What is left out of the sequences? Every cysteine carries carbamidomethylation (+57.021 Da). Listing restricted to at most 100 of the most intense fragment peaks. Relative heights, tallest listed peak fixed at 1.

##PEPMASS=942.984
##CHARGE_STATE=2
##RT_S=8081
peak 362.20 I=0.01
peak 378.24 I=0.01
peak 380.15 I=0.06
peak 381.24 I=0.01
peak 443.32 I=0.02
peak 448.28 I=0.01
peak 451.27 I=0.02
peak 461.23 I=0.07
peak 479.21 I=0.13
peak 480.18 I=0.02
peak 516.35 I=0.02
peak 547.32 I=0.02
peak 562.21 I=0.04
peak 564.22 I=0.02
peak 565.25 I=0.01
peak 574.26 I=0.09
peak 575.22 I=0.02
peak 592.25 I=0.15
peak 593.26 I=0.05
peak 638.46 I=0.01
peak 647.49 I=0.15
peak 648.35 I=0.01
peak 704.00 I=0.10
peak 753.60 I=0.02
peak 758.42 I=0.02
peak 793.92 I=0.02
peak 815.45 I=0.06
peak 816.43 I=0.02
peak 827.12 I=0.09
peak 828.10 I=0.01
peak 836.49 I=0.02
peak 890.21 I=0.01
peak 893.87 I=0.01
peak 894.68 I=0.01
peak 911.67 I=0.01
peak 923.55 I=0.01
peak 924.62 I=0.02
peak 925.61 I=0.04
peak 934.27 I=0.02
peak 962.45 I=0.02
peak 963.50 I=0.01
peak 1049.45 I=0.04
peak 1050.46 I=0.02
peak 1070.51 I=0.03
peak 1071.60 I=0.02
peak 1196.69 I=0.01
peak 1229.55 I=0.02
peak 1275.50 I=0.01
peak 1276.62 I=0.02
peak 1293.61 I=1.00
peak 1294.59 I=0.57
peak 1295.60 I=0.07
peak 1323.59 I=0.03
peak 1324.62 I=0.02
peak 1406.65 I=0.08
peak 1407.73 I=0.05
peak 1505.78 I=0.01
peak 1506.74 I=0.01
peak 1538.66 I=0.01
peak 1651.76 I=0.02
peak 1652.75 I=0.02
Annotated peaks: 562.21 is y(6); 758.42 is y(8) +PV; 815.45 is y(9) +G; 962.45 is y(10) +M[+15.9949]; 1049.45 is y(11) +S; 1293.61 is y(13) +PF; 647.49 is y(13)^2; 1406.65 is y(14) +I; 704.00 is y(14)^2; 753.60 is y(15)^2 +V; 827.12 is y(16)^2 +F; 380.15 is b(3) +TMF; 479.21 is b(4) +V; 592.25 is b(5) +I; 1070.51 is b(9); 1323.59 is b(12) +GPV; 1538.66 is b(15) +GSA; 1651.76 is b(16) +L; 461.23 is b(4)-H2O; 574.26 is b(5)-H2O; 564.22 is a(5); 381.24 is b(3) 13C; 480.18 is b(4) 13C; 575.22 is b(5)-H2O 13C; 593.26 is b(5) 13C; 816.43 is y(9) 13C; 963.50 is y(10) 13C; 1050.46 is y(11) 13C; 1071.60 is b(9) 13C; 1294.59 is y(13) 13C; 1324.62 is b(12) 13C; 1407.73 is y(14) 13C; 1652.75 is b(16) 13C
Suggested sequence: TMFVIPFSM[+15.9949]GPVGSALSK 0.99
PTMs: oxidation on M9; Molecular formula: C86H137N19O24S2; Calculated monoisotopic mass: 1883.9525 Da; Matched intensity: 86%; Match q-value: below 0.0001; Measured neutral mass: 1883.953 Da; Order not shown by the fragments: T1-M2, P6-F7, P11-V12, G13-A15, S17-K18

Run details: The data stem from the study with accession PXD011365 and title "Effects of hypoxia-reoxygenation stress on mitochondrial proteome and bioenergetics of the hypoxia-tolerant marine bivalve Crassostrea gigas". In terms of species, the sample is from Magallana gigas. Recorded for this sample: material: gill mitochondria; extract: phosphoprotein-enriched mitochondrial proteins. Protease: trypsin. These are CID spectra. Fragment m/z values are accurate only to about 0.5.